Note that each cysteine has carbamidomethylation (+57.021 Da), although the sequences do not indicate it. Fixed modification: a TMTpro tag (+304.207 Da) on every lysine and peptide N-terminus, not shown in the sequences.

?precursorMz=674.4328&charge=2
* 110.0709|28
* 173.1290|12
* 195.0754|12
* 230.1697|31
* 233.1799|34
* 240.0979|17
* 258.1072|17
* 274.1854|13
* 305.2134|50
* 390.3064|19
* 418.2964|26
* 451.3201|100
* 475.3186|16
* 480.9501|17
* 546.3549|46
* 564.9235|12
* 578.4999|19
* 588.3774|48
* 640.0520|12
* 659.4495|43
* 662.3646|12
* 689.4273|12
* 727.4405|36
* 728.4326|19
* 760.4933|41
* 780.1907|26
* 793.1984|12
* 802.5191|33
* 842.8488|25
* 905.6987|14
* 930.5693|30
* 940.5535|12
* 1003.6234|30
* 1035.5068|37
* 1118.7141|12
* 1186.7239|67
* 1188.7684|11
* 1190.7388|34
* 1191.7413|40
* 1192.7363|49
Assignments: 451.3201 [y1 +K], 588.3774 [y2 +H], 689.4273 [y3 +T], 802.5191 [y4 +L], 930.5693 [y6 +GA], 418.2964 [b1 +I], 475.3186 [b2 +G], 546.3549 [b3 +A], 659.4495 [b4 +L], 760.4933 [b5 +T], 390.3064 [a1], 110.0709 [immonium H], 305.2134 [tag ion]
Hits:
1) IGALTHK - 0.99
Modified residues: only the fixed ones
Formula: C49[13C]14H108N12[15N]4O15
Mass error: -1.5 ppm
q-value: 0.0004
Precursor neutral mass: 1346.851 Da

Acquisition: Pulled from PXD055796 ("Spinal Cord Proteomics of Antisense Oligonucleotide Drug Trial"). The biological material was derived from Homo sapiens. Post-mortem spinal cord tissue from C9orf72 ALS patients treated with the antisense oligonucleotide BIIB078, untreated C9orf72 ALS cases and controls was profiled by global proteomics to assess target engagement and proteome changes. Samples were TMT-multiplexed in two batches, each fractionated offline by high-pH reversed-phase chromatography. Sample details: run type: fraction series; material: spinal cord tissue; extract: high-pH reversed-phase peptide fraction; fraction: 28. Proteins were proteolysed with trypsin. Instrument = Orbitrap Astral; fragmentation = HCD.